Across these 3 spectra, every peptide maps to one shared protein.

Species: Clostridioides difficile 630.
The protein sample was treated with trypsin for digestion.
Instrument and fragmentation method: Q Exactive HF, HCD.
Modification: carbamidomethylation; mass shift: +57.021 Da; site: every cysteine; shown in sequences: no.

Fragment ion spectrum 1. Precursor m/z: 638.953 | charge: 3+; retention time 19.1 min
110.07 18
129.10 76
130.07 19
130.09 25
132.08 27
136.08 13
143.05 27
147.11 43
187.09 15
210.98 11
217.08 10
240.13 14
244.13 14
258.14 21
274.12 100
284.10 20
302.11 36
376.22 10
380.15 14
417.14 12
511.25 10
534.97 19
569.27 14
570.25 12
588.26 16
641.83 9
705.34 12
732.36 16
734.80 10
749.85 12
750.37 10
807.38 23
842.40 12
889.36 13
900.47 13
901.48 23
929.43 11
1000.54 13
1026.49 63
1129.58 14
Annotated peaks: 147.11 = y1 | 376.22 = y3 | 705.34 = y6 | 842.40 = y7 | 929.43 = y8 | 1026.49 = y9 | 641.83 = y11++ | 749.85 = y13++ | 807.38 = y14++ | 302.11 = b2 | 417.14 = b3 | 889.36 = b7 | 734.80 = b12++ | 129.10 = y1-H2O | 130.09 = y1-NH3 | 258.14 = y2-NH3 | 569.27 = y10-NH3++ | 284.10 = b2-H2O | 274.12 = a2 | 217.08 = DT internal | 244.13 = DK internal | 110.07 = imm H
Rank 1: DWDTDKQPSHEEATQK
Confidence: 99%
Other possibilities: nothing close

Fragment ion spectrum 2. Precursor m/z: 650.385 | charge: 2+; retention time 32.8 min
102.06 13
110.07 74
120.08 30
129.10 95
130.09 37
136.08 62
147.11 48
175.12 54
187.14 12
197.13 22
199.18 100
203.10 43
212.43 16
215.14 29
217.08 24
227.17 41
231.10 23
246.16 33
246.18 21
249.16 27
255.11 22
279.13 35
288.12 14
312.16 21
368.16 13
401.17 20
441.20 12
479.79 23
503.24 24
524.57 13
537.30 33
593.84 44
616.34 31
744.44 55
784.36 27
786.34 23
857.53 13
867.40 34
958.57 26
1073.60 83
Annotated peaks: 147.11 = y1 | 246.18 = y2 | 616.34 = y5 | 744.44 = y6 | 857.53 = y7 | 958.57 = y8 | 479.79 = y8++ | 1073.60 = y9 | 537.30 = y9++ | 593.84 = y10++ | 227.17 = b2 | 129.10 = y1-H2O | 130.09 = y1-NH3 | 199.18 = a2 | 187.14 = TL-CO internal | 197.13 = TL-H2O internal | 215.14 = TL internal | 217.08 = DT internal
Rank 1: ILDTLKQNQVK
Confidence: 99%
Other possibilities: nothing close

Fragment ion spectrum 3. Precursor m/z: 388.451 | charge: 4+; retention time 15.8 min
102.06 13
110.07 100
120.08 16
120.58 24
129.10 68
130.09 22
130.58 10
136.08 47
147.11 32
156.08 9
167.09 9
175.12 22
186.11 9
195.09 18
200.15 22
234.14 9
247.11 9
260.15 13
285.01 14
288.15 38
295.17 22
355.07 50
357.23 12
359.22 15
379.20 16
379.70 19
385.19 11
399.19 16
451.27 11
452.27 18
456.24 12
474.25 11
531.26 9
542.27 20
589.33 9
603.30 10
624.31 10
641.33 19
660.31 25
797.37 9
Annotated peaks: 147.11 = y1 | 234.14 = y2 | 186.11 = y3++ | 542.27 = y5 | 641.33 = y6 | 288.15 = b2 | 474.25 = b4 | 660.31 = b6 | 797.37 = b7 | 399.19 = b7++ | 129.10 = y1-H2O | 130.09 = y1-NH3 | 624.31 = y6-NH3 | 456.24 = b4-H2O | 260.15 = a2 | 359.22 = a3 | 167.09 = GH-CO internal | 195.09 = GH internal | 102.06 = imm E | 110.07 = imm H
Rank 1: RMVSEGHIVGNHSK
Confidence: 99%
Other possibilities: nothing close

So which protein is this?
Polysaccharide deacetylase (CD630_27190, Q183F4).

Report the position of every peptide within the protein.
ILDTLKQNQVK (143-153), RMVSEGHIVGNHSK (172-185), DWDTDKQPSHEEATQK (254-269).

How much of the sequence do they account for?
The protein has 312 residues and they cover 41 of them (13%).